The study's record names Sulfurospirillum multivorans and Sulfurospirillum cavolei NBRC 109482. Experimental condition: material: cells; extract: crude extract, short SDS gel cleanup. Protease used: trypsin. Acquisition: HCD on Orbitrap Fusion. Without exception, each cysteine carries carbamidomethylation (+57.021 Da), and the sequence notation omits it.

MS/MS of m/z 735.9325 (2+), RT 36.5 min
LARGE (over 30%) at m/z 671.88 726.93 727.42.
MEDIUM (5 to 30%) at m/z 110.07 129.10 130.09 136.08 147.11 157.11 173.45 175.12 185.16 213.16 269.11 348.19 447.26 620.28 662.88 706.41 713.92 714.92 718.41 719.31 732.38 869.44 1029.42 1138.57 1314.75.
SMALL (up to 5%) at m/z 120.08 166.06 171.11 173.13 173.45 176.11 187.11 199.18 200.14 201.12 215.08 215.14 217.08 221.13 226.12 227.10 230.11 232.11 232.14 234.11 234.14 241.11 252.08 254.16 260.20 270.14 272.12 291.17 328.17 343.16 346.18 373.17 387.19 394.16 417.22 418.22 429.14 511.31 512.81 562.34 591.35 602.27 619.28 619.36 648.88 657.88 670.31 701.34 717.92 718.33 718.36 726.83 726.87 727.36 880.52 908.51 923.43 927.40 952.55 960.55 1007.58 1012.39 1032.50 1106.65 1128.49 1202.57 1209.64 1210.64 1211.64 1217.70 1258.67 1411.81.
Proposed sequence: RPTRPFVAVVGGSK - secure, 99%
Monoisotopic mass: 1469.8467 Da | Mass error: +2.6 ppm | Matched intensity: 35% | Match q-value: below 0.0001 | Taxon: Sulfurospirillum multivorans | Order not fixed by the main ion series: T3-R4, P5-V9
Matched peaks:
  120.08 Imm-F
  129.10 y1-H2O
  130.09 y1-NH3
  147.11 y1
  234.14 y2
  254.16 b2
  291.17 y3
  348.19 y4
  447.26 y5
  511.31 b4
  512.81 b9++
  562.34 b10++
  619.36 b12++
  648.88 y13-H2O++
  657.88 y13++
  662.88 b13++
  726.93 p-H2O++
  727.42 p-NH3++
  908.51 b8-NH3
  960.55 y10
  1007.58 b9-NH3
  1106.65 b10-NH3
  1217.70 y12
  1314.75 y13